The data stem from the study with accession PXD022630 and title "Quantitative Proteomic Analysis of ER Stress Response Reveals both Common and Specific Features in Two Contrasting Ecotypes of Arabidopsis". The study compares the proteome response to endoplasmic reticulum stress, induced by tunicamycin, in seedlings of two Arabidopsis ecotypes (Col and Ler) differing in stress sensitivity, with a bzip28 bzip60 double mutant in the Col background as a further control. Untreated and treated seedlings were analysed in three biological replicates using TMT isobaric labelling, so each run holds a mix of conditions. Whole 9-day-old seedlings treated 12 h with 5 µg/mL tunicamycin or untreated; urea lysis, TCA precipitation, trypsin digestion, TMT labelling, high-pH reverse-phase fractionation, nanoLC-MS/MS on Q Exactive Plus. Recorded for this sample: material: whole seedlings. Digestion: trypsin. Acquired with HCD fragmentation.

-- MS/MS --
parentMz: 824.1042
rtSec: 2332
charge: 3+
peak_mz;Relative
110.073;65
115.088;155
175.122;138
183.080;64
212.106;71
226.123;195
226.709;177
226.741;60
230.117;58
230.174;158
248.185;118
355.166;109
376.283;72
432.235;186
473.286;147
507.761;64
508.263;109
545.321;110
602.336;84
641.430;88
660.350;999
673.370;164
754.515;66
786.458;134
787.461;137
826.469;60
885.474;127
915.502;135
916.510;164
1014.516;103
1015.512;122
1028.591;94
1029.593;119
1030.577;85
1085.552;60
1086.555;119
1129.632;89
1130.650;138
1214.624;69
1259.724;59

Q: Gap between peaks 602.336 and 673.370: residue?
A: A gap of 71.034 fits alanine (A), residue mass 71.037.

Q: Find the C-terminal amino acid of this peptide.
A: Residue: arginine (R).

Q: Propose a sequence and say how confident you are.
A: [TMT6plex]-SDIDPQEAQQTLEIAEANLR (confidence 99%)

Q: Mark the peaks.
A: 175.122 (y(1)); 473.286 (y(4)); 602.336 (y(5)); 673.370 (y(6)); 786.458 (y(7)); 915.502 (y(8)); 1028.591 (y(9)); 1129.632 (y(10)); 432.235 (b(2)); 545.321 (b(3)); 660.350 (b(4)); 885.474 (b(6)); 1014.516 (b(7)); 1085.552 (b(8)); 212.106 (internal-QT-H2O); 226.123 (internal-PQ); 230.117 (internal-QT); 355.166 (internal-PQE); 230.174 (intact tag); 787.461 (y(7) isotope); 1015.512 (b(7) isotope); 1029.593 (y(9) isotope)

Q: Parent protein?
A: ATP synthase epsilon chain, chloroplastic (atpE, P09468), residues 85 to 104.

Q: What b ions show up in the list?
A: b2, b3, b4, b6, b7 and b8.

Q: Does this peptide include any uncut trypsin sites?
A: None present.